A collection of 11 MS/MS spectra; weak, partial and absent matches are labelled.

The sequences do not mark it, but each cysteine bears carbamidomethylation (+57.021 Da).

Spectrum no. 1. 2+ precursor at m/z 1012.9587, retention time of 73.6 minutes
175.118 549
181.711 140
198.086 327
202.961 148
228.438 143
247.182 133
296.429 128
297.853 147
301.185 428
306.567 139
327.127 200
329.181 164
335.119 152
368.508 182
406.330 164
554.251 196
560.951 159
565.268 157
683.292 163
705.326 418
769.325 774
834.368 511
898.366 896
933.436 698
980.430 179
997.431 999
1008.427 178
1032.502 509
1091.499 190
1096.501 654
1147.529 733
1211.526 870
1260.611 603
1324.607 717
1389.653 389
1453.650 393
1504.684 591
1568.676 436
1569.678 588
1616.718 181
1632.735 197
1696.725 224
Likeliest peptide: GTGLQDELDVVEGM[+15.9949]QFDR
Certainty: near certain
Runners-up: n/a
Chemical formula: C84H133N23O33S
Precursor error: -6.3 ppm
Precursor neutral mass: 2023.903 Da
Ion assignments: 175.118 y1 | 565.268 y4 | 769.325 y6 | 898.366 y7 | 997.431 y8 | 1096.501 y9 | 1211.526 y10 | 1324.607 y11 | 1453.650 y12 | 1568.676 y13 | 1696.725 y14 | 329.181 b4 | 705.326 y6-CH4SO | 834.368 y7-CH4SO | 933.436 y8-CH4SO | 1032.502 y9-CH4SO | 1147.529 y10-CH4SO | 1260.611 y11-CH4SO | 1389.653 y12-CH4SO | 1504.684 y13-CH4SO | 1632.735 y14-CH4SO | 198.086 b3-H2O | 554.251 b6-H2O | 683.292 b7-H2O | 301.185 a4 | 1569.678 y13 iso1

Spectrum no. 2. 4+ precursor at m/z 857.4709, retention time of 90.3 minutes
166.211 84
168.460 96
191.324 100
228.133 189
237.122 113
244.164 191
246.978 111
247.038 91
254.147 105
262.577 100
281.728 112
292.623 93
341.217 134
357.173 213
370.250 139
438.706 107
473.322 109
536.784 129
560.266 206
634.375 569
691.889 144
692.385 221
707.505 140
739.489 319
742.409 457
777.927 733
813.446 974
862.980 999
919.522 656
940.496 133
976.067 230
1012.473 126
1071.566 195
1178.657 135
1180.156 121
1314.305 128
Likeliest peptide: VQEVSASLTGVYELILVAATDGTLAADVRPLVR
Certainty: likely
Runners-up: VQEVTASLSGVYELILVAATDGTLAADVRPLVR (long shot)
Another sequence also explains some of the peaks.
Precursor neutral mass: 3425.854 Da
Ion assignments, assuming the first: 739.489 y6 | 370.250 y6²⁺ | 634.375 y12²⁺ | 691.889 y13²⁺ | 742.409 y14²⁺ | 777.927 y15²⁺ | 813.446 y16²⁺ | 862.980 y17²⁺ | 919.522 y18²⁺ | 976.067 y19²⁺ | 1178.657 y22²⁺ | 228.133 b2 | 357.173 b3 | 1071.566 b11 | 692.385 y13²⁺ iso1

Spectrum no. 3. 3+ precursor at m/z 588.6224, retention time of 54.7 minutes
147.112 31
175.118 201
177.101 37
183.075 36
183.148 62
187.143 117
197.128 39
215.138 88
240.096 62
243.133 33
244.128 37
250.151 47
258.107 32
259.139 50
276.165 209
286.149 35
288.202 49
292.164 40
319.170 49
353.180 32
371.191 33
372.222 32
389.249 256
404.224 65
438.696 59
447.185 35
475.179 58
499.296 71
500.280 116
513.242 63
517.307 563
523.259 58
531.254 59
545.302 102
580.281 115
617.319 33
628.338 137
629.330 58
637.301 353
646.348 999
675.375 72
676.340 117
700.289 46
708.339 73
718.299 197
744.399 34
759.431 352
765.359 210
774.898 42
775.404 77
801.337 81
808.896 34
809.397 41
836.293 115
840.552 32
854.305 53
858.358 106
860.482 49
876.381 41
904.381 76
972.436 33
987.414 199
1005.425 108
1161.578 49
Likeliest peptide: [-18.0106]-EAEYKDWTIEQITR
Certainty: likely
Runners-up: n/a
Precursor neutral mass: 1762.845 Da
Ion assignments: 175.118 y1 | 276.165 y2 | 389.249 y3 | 517.307 y4 | 646.348 y5 | 759.431 y6 | 860.482 y7 | 1161.578 y9 | 183.075 b2 | 475.179 b4 | 718.299 b6 | 904.381 b7 | 1005.425 b8 | 259.139 y2-NH3 | 372.222 y3-NH3 | 499.296 y4-H2O | 500.280 y4-NH3 | 250.151 y4-H2O²⁺ | 628.338 y5-H2O | 700.289 b6-H2O | 987.414 b8-H2O | 447.185 a4 | 876.381 a7 | 187.143 TI-CO internal | 197.128 TI-H2O internal | 215.138 TI internal | 240.096 EQ-H2O internal | 243.133 IE internal | 244.128 KD internal | 258.107 EQ internal | 292.164 YK internal | 353.180 IEQ-H2O internal | 371.191 IEQ internal | 531.254 KDWT internal

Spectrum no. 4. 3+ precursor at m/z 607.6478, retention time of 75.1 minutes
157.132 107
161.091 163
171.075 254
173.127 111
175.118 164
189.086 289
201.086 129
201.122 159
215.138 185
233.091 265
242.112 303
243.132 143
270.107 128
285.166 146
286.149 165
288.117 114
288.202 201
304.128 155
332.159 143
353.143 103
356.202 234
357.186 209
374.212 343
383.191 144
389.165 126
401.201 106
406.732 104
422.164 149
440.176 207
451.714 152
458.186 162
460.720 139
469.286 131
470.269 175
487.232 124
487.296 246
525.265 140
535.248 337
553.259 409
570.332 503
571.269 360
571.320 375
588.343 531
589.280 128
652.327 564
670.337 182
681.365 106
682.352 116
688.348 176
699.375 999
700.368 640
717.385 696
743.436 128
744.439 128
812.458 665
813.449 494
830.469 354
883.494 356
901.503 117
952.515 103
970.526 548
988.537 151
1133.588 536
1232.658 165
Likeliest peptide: not identified
Precursor neutral mass: 1819.922 Da

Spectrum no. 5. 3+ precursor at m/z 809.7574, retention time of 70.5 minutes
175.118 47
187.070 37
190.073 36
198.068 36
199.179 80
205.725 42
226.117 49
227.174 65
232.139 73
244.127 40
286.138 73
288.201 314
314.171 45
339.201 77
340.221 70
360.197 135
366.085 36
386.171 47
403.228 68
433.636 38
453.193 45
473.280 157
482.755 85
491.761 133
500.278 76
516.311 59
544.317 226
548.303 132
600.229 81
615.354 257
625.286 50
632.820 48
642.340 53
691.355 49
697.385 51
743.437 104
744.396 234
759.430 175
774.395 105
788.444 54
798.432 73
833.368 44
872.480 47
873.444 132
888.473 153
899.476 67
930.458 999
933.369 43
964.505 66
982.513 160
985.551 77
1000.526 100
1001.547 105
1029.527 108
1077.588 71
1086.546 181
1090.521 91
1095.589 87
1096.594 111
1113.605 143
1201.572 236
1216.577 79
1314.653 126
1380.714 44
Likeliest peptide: [+27.9949]-VVINKDTTTIIDGVGEEAAIQGR
Certainty: likely
Runners-up: VVINK[+27.9949]DTTTIIDGVGEEAAIQGR (long shot)
The fragments leave the site open.
Precursor neutral mass: 2426.250 Da
Ion assignments, assuming the first: 175.118 y1 | 232.139 y2 | 360.197 y3 | 473.280 y4 | 544.317 y5 | 615.354 y6 | 744.396 y7 | 873.444 y8 | 930.458 y9 | 1029.527 y10 | 1086.546 y11 | 1201.572 y12 | 1314.653 y13 | 340.221 b3 | 697.385 b6 | 798.432 b7 | 899.476 b8 | 1000.526 b9 | 1113.605 b10 | 982.513 b9-H2O | 491.761 b9-H2O²⁺ | 1095.589 b10-H2O | 548.303 b10-H2O²⁺ | 691.355 b13-NH3²⁺ | 187.070 GE internal | 199.179 II-CO internal | 227.174 II internal | 244.127 KD internal | 286.138 IDG internal | 1096.594 b10-H2O iso1

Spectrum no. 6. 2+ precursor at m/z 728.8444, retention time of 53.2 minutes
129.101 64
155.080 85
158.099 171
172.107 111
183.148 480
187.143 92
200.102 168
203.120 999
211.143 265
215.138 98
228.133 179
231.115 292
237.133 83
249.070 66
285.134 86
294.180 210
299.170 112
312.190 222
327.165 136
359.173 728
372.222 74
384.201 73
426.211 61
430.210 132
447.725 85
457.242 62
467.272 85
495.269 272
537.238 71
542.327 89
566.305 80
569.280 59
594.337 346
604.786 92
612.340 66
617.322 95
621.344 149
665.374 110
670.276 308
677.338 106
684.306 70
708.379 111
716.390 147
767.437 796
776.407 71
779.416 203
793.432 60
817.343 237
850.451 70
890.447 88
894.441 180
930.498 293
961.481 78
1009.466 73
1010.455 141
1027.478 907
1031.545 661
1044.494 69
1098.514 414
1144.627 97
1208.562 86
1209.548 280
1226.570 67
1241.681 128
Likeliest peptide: MVQAPIFHVNADD
Certainty: near certain
Runners-up: n/a
Chemical formula: C64H97N17O20S
Precursor error: -5.1 ppm
Precursor neutral mass: 1455.674 Da
Ion assignments: 249.070 y2 | 670.276 y6 | 817.343 y7 | 1027.478 y9 | 1098.514 y10 | 1226.570 y11 | 231.115 b2 | 359.173 b3 | 430.210 b4 | 1009.466 y9-H2O | 1010.455 y9-NH3 | 1208.562 y11-H2O | 1209.548 y11-NH3 | 604.786 y11-H2O²⁺ | 203.120 a2 | 299.170 VQA internal | 384.201 FHV internal | 495.269 PIFH internal | 594.337 PIFHV internal | 708.379 PIFHVN internal

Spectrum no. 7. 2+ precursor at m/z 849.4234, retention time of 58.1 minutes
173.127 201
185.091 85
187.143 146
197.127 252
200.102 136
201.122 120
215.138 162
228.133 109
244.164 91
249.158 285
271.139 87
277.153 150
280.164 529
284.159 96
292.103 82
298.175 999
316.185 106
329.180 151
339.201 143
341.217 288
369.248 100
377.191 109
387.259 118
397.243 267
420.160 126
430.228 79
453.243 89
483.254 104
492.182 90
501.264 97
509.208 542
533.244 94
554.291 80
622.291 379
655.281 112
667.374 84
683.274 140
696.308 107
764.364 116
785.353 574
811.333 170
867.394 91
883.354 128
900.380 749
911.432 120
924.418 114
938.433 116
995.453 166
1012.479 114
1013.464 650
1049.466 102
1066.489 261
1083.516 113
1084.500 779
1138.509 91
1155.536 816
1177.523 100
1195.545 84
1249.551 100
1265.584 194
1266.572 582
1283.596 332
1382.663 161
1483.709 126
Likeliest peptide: ITTVQAAIDYIN[-17.0265]GHQA
Certainty: likely
Runners-up: n/a
Precursor neutral mass: 1696.832 Da
Ion assignments: 509.208 y5 | 622.291 y6 | 785.353 y7 | 900.380 y8 | 1013.464 y9 | 1084.500 y10 | 1155.536 y11 | 1283.596 y12 | 1382.663 y13 | 1483.709 y14 | 215.138 b2 | 316.185 b3 | 200.102 y2-H2O | 492.182 y5-NH3 | 883.354 y8-NH3 | 995.453 y9-H2O | 1066.489 y10-H2O | 1138.509 y11-NH3 | 1265.584 y12-H2O | 1266.572 y12-NH3 | 197.127 b2-H2O | 298.175 b3-H2O | 397.243 b4-H2O | 667.374 b7-H2O | 187.143 a2 | 173.127 TV-CO internal | 201.122 TV internal | 228.133 VQ internal | 249.158 YI-CO internal | 271.139 QAA internal | 277.153 YI internal | 292.103 N[-17.0265]GH internal | 329.180 TVQ internal | 420.160 N[-17.0265]GHQ internal | 430.228 TTVQ internal

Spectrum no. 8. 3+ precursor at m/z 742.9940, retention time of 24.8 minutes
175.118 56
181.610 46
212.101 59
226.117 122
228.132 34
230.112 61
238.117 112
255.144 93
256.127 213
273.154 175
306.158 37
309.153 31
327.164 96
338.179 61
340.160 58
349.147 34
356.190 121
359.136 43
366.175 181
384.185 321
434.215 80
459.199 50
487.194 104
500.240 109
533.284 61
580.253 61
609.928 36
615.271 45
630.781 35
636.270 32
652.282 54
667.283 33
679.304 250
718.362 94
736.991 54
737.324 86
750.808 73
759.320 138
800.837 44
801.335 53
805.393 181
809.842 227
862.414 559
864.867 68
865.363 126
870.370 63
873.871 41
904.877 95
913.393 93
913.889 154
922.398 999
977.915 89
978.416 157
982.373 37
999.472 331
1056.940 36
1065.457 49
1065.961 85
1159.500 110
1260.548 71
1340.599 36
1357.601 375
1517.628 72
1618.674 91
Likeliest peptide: PGTQPQTCPTCHGSGQVQMR
Certainty: very likely
Runners-up: n/a
Chemical formula: C88H143N31O31S3
Precursor error: -5.7 ppm
Precursor neutral mass: 2225.960 Da
Ion assignments: 175.118 y1 | 306.158 y2 | 434.215 y3 | 533.284 y4 | 718.362 y6 | 805.393 y7 | 862.414 y8 | 999.472 y9 | 500.240 y9²⁺ | 1159.500 y10 | 580.253 y10²⁺ | 1260.548 y11 | 630.781 y11²⁺ | 1357.601 y12 | 679.304 y12²⁺ | 1517.628 y13 | 759.320 y13²⁺ | 1618.674 y14 | 809.842 y14²⁺ | 873.871 y15²⁺ | 922.398 y16²⁺ | 1065.457 y19²⁺ | 256.127 b3 | 384.185 b4 | 870.370 b8 | 750.808 y13-NH3²⁺ | 800.837 y14-H2O²⁺ | 801.335 y14-NH3²⁺ | 864.867 y15-H2O²⁺ | 865.363 y15-NH3²⁺ | 913.393 y16-H2O²⁺ | 913.889 y16-NH3²⁺ | 977.915 y17-NH3²⁺ | 1056.940 y19-NH3²⁺ | 238.117 b3-H2O | 366.175 b4-H2O | 228.132 a3 | 356.190 a4 | 736.991 p-H2O³⁺ | 737.324 p-NH3³⁺ | 212.101 TQ-H2O internal | 226.117 QP internal | 230.112 TQ internal | 309.153 TQP-H2O internal | 327.164 TQP internal | 359.136 TCP internal | 487.194 PQTC internal | 978.416 y17-NH3²⁺ iso1 | 1065.961 y19²⁺ iso1

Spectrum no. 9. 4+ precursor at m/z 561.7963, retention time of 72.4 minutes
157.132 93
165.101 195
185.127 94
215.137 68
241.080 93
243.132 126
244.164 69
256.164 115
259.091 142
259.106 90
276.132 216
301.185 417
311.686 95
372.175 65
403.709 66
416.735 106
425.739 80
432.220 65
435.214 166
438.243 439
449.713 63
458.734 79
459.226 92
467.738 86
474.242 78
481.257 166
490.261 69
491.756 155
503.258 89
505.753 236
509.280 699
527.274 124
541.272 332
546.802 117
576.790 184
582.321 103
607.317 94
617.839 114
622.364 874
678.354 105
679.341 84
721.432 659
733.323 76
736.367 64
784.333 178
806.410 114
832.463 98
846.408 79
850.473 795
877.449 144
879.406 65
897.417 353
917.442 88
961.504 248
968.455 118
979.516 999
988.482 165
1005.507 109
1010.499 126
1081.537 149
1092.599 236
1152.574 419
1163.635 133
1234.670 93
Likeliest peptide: FQQAHN[+0.9840]GILAAIEEVIAHGPK
Certainty: likely
Runners-up: FQQ[+0.9840]AHNGILAAIEEVIAHGPK (long shot)
The fragments leave the site open.
Precursor neutral mass: 2243.156 Da
Ion assignments, assuming the first: 244.164 y2 | 301.185 y3 | 438.243 y4 | 509.280 y5 | 622.364 y6 | 311.686 y6²⁺ | 721.432 y7 | 850.473 y8 | 425.739 y8²⁺ | 979.516 y9 | 490.261 y9²⁺ | 1092.599 y10 | 546.802 y10²⁺ | 1163.635 y11 | 582.321 y11²⁺ | 1234.670 y12 | 617.839 y12²⁺ | 276.132 b2 | 784.333 b7 | 897.417 b8 | 1010.499 b9 | 505.753 b9²⁺ | 1081.537 b10 | 541.272 b10²⁺ | 1152.574 b11 | 576.790 b11²⁺ | 832.463 y8-H2O | 416.735 y8-H2O²⁺ | 961.504 y9-H2O | 481.257 y9-H2O²⁺ | 259.106 b2-NH3 | 879.406 b8-H2O | 157.132 LA-CO internal | 185.127 LA internal | 215.137 IE-CO internal | 241.080 EE-H2O internal | 243.132 IE internal | 256.164 LAA internal | 259.091 EE internal | 372.175 IEE internal

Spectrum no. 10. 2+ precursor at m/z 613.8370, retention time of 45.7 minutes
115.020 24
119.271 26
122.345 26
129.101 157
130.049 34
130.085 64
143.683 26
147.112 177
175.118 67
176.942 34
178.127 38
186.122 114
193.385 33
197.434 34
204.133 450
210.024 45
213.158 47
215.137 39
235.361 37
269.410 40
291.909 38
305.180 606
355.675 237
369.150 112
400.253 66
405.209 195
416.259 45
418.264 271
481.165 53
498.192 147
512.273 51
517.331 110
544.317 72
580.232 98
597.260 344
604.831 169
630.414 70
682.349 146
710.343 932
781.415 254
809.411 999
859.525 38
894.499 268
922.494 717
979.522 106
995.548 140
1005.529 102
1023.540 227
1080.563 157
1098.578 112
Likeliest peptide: RD[-18.0106]DEVIVLTGK
Certainty: toss-up
Runners-up: RDD[-18.0106]EVIVLTGK (toss-up)
The fragments leave the site open.
Precursor neutral mass: 1225.659 Da
Ion assignments, assuming the first: 147.112 y1 | 204.133 y2 | 305.180 y3 | 418.264 y4 | 517.331 y5 | 630.414 y6 | 369.150 b3 | 498.192 b4 | 597.260 b5 | 710.343 b6 | 355.675 b6²⁺ | 809.411 b7 | 405.209 b7²⁺ | 922.494 b8 | 1023.540 b9 | 512.273 b9²⁺ | 1080.563 b10 | 129.101 y1-H2O | 130.085 y1-NH3 | 186.122 y2-H2O | 400.253 y4-H2O | 481.165 b4-NH3 | 580.232 b5-NH3 | 1005.529 b9-H2O | 682.349 a6 | 781.415 a7 | 894.499 a8 | 995.548 a9 | 604.831 p-H2O²⁺ | 213.158 VI internal | 215.137 LT internal

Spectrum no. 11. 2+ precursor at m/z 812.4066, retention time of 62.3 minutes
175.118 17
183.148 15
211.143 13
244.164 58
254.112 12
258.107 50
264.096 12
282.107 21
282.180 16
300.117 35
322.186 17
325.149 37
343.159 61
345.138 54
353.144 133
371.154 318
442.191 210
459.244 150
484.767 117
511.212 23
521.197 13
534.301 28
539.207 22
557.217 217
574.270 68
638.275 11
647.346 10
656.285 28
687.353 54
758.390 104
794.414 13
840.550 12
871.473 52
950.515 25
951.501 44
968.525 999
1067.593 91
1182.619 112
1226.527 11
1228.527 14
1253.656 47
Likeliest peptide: [-18.0106]-ETSAADVPLAIDHFR
Certainty: likely
Runners-up: n/a
Precursor neutral mass: 1622.799 Da
Ion assignments: 175.118 y1 | 322.186 y2 | 459.244 y3 | 574.270 y4 | 687.353 y5 | 758.390 y6 | 871.473 y7 | 968.525 y8 | 484.767 y8²⁺ | 1067.593 y9 | 534.301 y9²⁺ | 1182.619 y10 | 1253.656 y11 | 300.117 b3 | 371.154 b4 | 442.191 b5 | 557.217 b6 | 656.285 b7 | 950.515 y8-H2O | 951.501 y8-NH3 | 282.107 b3-H2O | 353.144 b4-H2O | 539.207 b6-H2O | 638.275 b7-H2O | 343.159 a4 | 183.148 PL-CO internal | 211.143 PL internal | 258.107 AAD internal | 282.180 PLA internal | 345.138 SAAD internal | 647.346 PLAIDH internal

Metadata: Digestion protease: trypsin. Acquired on Orbitrap Fusion Lumos with HCD.